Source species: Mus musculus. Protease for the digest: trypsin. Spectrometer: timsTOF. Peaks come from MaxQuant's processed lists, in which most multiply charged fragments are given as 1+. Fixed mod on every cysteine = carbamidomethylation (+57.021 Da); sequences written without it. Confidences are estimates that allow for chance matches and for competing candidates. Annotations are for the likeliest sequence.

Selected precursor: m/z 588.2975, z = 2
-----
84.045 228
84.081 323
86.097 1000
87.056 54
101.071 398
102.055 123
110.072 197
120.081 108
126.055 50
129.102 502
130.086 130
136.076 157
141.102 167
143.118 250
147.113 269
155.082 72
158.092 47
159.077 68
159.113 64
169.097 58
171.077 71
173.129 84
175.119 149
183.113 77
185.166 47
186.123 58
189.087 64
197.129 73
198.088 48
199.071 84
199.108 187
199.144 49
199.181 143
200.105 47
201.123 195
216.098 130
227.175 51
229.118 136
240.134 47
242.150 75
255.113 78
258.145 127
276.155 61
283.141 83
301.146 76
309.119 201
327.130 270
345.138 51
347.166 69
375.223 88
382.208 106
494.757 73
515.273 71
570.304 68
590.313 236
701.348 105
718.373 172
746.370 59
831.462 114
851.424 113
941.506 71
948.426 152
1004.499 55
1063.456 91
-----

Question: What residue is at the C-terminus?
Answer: Lysine (K).

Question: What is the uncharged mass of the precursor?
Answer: 1174.580 Da, found by subtracting 1.00728 from the m/z and multiplying the difference by 2.

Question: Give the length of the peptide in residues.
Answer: The peptide has 10 residues.

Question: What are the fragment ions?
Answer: [(84.045, "immonium E-H2O"), (84.081, "immonium K-NH3"), (86.097, "immonium L/I"), (101.071, "immonium Q"), (102.055, "a1"), (129.102, "y1-H2O"), (130.086, "y1-NH3"), (147.113, "y1"), (189.087, "a2"), (199.071, "b2-H2O"), (258.145, "y2-H2O"), (276.155, "y2"), (327.130, "b3-H2O"), (345.138, "b3"), (375.223, "y3"), (590.313, "y5"), (701.348, "y6-NH3"), (718.373, "y6"), (831.462, "y7"), (941.506, "y8-H2O")]

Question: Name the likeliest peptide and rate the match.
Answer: {"ESQLQSQVEK": 0.99}

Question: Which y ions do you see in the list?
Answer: y1, y2, y3, y5, y6 and y7.

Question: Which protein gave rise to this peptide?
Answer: Golgin subfamily A member 4 (Golga4, Q91VW5), residues 1144 to 1153.